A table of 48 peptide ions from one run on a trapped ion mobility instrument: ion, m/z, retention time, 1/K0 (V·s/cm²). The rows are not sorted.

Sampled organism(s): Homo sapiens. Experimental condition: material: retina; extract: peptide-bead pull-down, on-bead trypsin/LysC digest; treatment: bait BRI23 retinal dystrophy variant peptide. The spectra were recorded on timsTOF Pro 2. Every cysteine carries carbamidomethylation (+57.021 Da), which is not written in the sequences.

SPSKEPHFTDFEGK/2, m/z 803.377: 15.2 min, 1/K0 1.040
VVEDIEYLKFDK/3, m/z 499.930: 29.3 min, 1/K0 0.839
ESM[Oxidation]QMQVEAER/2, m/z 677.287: 15.2 min, 1/K0 0.954
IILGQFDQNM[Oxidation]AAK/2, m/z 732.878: 30.1 min, 1/K0 1.028
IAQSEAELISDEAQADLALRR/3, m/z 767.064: 34.8 min, 1/K0 1.014
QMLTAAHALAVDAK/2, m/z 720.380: 21.3 min, 1/K0 1.070
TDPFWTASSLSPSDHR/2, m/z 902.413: 29.7 min, 1/K0 1.144
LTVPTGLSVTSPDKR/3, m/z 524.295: 24.9 min, 1/K0 0.886
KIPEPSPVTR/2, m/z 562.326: 11.2 min, 1/K0 0.884
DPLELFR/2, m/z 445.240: 34.0 min, 1/K0 0.825
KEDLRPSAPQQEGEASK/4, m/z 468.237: 7.6 min, 1/K0 0.801
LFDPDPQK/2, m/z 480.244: 15.5 min, 1/K0 0.822
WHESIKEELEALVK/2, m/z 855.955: 35.0 min, 1/K0 1.148
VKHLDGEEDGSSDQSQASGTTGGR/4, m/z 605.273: 6.1 min, 1/K0 0.832
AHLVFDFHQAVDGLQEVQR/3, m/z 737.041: 34.9 min, 1/K0 0.998
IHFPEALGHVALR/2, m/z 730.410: 29.9 min, 1/K0 1.092
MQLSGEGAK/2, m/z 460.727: 8.8 min, 1/K0 0.802
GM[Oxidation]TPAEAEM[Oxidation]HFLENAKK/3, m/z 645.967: 30.6 min, 1/K0 0.889
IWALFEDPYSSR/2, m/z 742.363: 39.3 min, 1/K0 1.027
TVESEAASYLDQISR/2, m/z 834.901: 36.1 min, 1/K0 1.066
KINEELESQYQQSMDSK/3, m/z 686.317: 18.2 min, 1/K0 0.885
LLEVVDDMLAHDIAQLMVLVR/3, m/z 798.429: 42.5 min, 1/K0 1.074
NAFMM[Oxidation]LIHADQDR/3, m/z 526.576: 34.1 min, 1/K0 0.828
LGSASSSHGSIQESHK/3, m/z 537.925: 5.3 min, 1/K0 0.830
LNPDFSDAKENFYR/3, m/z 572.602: 23.9 min, 1/K0 0.859
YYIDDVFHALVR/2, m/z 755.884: 40.7 min, 1/K0 1.073
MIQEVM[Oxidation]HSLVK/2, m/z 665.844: 27.2 min, 1/K0 0.998
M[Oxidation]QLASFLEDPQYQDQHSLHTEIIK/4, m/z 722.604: 34.6 min, 1/K0 0.982
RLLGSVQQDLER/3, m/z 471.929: 20.2 min, 1/K0 0.765
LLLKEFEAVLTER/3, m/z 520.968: 40.4 min, 1/K0 0.817
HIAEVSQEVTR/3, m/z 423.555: 9.9 min, 1/K0 0.756
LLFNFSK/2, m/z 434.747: 32.6 min, 1/K0 0.776
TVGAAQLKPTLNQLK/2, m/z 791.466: 22.3 min, 1/K0 1.114
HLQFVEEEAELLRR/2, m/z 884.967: 31.4 min, 1/K0 1.194
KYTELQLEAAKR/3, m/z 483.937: 13.5 min, 1/K0 0.804
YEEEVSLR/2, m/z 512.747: 13.1 min, 1/K0 0.874
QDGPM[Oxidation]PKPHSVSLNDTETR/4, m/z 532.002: 14.1 min, 1/K0 0.861
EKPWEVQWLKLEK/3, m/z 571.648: 33.4 min, 1/K0 0.869
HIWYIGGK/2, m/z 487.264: 20.4 min, 1/K0 0.853
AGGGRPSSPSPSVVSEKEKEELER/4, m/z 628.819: 14.6 min, 1/K0 0.912
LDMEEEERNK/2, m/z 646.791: 9.1 min, 1/K0 0.956
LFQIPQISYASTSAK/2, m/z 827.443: 35.4 min, 1/K0 1.133
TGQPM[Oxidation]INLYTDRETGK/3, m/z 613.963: 23.0 min, 1/K0 0.847
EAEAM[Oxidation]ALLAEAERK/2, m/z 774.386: 33.2 min, 1/K0 1.102
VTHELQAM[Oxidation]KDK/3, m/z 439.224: 7.4 min, 1/K0 0.750
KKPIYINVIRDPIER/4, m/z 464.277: 22.7 min, 1/K0 0.814
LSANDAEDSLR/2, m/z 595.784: 14.8 min, 1/K0 0.947
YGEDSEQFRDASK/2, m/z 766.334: 10.0 min, 1/K0 1.023